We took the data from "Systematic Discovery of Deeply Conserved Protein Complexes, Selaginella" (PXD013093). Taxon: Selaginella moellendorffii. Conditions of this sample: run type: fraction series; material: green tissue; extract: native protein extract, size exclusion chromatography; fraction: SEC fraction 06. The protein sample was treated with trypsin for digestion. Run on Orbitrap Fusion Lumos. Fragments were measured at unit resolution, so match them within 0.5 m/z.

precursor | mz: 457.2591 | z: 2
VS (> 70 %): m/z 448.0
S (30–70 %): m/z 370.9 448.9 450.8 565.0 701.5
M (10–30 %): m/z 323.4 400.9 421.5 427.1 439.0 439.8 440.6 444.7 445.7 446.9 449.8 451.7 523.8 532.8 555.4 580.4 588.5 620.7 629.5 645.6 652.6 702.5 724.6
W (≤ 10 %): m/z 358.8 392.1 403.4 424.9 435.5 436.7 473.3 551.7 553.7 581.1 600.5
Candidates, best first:
1. VLLDGGPSR - secure
Chemical formula: C39H68N12O13 | Theoretical neutral mass: 912.5029 Da | Share of listed intensity explained: 27% | Bond coverage: 5 of 8 | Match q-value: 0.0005 | Precursor neutral mass: 912.504 Da | Stretches of unproven order: V1-L2, S8-R9
Annotated peaks: 448.0 [precursor-H2O^2], 473.3 [y5], 555.4 [b6], 588.5 [y6], 652.6 [b7], 701.5 [y7], 702.5 [y7 iso1]